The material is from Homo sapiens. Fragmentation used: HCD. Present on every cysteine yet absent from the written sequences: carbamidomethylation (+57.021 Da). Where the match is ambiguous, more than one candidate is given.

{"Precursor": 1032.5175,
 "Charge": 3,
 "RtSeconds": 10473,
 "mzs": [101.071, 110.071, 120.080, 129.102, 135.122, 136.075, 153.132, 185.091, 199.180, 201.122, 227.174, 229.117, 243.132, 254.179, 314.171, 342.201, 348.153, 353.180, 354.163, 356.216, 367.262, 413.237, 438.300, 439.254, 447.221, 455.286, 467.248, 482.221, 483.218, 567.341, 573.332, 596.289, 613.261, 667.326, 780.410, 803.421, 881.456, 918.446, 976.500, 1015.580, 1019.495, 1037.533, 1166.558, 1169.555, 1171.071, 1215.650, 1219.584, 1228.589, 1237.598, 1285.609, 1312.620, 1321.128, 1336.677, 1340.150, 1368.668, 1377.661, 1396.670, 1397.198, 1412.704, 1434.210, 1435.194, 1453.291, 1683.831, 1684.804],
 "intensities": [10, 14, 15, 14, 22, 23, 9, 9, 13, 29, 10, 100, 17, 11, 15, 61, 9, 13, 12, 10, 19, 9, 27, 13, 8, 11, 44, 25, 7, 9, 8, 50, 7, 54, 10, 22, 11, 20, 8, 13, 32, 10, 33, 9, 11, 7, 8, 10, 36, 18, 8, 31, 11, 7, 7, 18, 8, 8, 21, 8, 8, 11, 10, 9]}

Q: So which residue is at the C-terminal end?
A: D = aspartate.

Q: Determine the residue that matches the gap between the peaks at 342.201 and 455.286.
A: The separation is 113.085, consistent with leucine or isoleucine (L/I) at residue mass 113.084.

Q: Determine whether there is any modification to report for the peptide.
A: No.

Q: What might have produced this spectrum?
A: VEIIANDQGNRTTPSYVAFTDTERLIGD
Confidence: confident

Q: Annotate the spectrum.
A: 573.332 = y5; 803.421 = y7 +TE; 918.446 = y8 +D; 1019.495 = y9 +T; 1166.558 = y10 +F; 1237.598 = y11 +A; 1336.677 = y12 +V; 1683.831 = y15 +PSY; 1171.071 = y21^2; 1228.589 = y22^2 +D; 1285.609 = y23^2 +N; 1321.128 = y24^2 +A; 1377.661 = y25^2 +I; 1434.210 = y26^2 +I; 229.117 = b2 +VE; 342.201 = b3 +I; 455.286 = b4 +I; 1412.704 = b13; 1340.150 = b24^2; 1396.670 = b25^2 +L; 1219.584 = y11-18; 1312.620 = y24-17^2; 1368.668 = y25-18^2; 201.122 = a2; 185.091 = PS internal; 199.180 = II-28 internal; 227.174 = II internal; 243.132 = EI internal; 348.153 = PSY internal; 356.216 = EII internal; 447.221 = PSYV internal; 101.071 = Q immonium; 120.080 = F immonium; 136.075 = Y immonium

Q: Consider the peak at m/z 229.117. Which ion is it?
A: Peak at m/z 229.117, assigned b2: the first 2 residues (VE), charge 1+.

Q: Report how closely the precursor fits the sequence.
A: Theoretical m/z 1032.5142; mass error +3.2 ppm.